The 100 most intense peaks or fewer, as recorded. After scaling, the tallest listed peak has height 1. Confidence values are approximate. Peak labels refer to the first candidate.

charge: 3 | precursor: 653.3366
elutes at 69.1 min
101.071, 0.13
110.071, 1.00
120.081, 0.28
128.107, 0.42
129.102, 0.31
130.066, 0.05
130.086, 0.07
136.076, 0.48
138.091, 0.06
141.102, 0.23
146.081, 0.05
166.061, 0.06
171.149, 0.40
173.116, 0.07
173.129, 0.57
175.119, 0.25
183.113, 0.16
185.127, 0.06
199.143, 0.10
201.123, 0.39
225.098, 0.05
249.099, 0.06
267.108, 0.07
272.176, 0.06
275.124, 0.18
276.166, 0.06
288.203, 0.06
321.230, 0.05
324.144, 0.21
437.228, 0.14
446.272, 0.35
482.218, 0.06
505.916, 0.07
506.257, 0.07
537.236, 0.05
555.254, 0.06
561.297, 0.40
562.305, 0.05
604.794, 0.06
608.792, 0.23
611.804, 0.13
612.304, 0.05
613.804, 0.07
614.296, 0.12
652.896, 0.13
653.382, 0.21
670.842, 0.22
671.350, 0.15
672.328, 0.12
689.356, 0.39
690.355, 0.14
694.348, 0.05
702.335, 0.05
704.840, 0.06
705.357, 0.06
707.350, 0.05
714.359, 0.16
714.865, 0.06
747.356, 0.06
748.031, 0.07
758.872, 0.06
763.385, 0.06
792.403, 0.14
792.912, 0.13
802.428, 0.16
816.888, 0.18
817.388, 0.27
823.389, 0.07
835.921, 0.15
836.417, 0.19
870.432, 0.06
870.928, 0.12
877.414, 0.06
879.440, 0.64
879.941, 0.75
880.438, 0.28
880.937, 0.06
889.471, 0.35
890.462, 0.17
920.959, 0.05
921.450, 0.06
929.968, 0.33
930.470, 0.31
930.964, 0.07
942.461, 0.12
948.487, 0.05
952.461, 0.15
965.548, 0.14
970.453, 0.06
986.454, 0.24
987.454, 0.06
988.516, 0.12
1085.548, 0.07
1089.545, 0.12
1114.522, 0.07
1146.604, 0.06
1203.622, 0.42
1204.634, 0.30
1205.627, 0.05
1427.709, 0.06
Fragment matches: 101.071 Q immonium | 110.071 H immonium | 173.129 a2 | 175.119 y1 | 183.113 b2-H2O | 201.123 b2 | 225.098 int(SH) | 276.166 y2 | 446.272 y4 | 561.297 y5 | 562.305 y5 iso1 | 670.842 y13²⁺ | 671.350 y13²⁺ iso1 | 672.328 y6-NH3 | 689.356 y6 | 690.355 y6 iso1 | 705.357 y14-H2O²⁺ | 714.359 y14²⁺ | 714.865 y14²⁺ iso1 | 792.403 y16²⁺ | 802.428 y7 | 835.921 y17²⁺ | 836.417 y17²⁺ iso1 | 870.432 y18-H2O²⁺ | 870.928 y18-NH3²⁺ | 879.440 y18²⁺ | 879.941 y18²⁺ iso1 | 880.438 y18²⁺ iso2 | 880.937 y18²⁺ iso3 | 889.471 y8 | 920.959 y19-H2O²⁺ | 929.968 y19²⁺ | 930.470 y19²⁺ iso1 | 930.964 y19²⁺ iso2 | 942.461 a11 | 952.461 b11-H2O | 970.453 b11 | 1146.604 y11 | 1203.622 y12 | 1204.634 y12 iso1 | 1205.627 y12 iso2 | 1427.709 y14
Leading candidate: VTSSGVSHGGTVSLQDAVTR
ID confidence: 0.99
Alternatives: n/a
Modified residues: none
Elemental formula: C80H136N26O31
Monoisotopic mass: 1956.9865 Da
Error: +0.8 ppm
Matched intensity: 58%
Bonds covered: 16 of 19
Protein match: SUN domain-containing protein 1 (SUN1, O94901)
Species: Homo sapiens
Measured neutral mass: 1956.988 Da
Order not shown by the fragments: G5-V6, G10-T11, A17-V18

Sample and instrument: Organism: Homo sapiens. The sample: material: cultured cells; method: SILAC triplex (light, medium, heavy), Q Exactive HCD DDA; mixed cell types: embryonic stem cells, embryonic stem cell-derived MSC, bone marrow-derived MSC; extract: nuclear protein fraction; fraction: 8. The method of fragmentation was HCD.